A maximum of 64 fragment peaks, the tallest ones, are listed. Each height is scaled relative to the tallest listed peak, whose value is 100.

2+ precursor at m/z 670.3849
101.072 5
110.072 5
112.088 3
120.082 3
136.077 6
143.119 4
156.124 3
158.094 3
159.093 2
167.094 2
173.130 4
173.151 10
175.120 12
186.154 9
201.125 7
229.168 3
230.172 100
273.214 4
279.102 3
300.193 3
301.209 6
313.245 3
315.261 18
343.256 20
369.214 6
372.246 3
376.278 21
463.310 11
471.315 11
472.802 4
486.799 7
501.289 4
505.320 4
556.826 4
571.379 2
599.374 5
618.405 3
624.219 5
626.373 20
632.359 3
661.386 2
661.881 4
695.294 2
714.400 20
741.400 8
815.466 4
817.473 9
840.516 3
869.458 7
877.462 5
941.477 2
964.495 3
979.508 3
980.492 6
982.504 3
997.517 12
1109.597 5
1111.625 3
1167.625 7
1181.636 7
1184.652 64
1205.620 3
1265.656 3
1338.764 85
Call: (+229.16)-IQQDYSK(+229.16), probability 99%
Mods: a TMT 6/10/11-plex tag on the N-terminus and a TMT 6/10/11-plex tag on K7 | Formula: C54[13C]8H100N12[15N]2O18 | Theoretical neutral mass: 1338.7549 Da | Mass error: +0.3 ppm | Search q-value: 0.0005 | Residues whose order the peaks leave open: none
Interpreted peaks:
| m/z | ion |
|---|---|
| 230.172 | intact tag |
| 376.278 | y1 |
| 714.400 | b4 |
| 626.373 | y3 |
| 343.256 | b1 |
| 315.261 | a1 |
| 997.517 | y6 |
| 463.310 | y2 |
| 471.315 | b2 |
| 741.400 | y4 |
| 869.458 | y5 |
| 136.077 | imm. Y |
| 980.492 | y6-NH3 |
| 101.072 | imm. Q |
| 599.374 | b3 |
| 877.462 | b5 |
| 964.495 | b6 |
| 979.508 | y6-H2O |
| 661.386 | parent-H2O++ |
| 571.379 | a3 |

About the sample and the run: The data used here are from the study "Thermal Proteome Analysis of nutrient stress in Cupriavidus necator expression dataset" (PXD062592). Species sampled: Cupriavidus necator H16. Digestion: trypsin. Measurements were performed with Q Exactive as the instrument. Processing: isotope clusters collapsed and converted to charge 1; other peaks left as measured.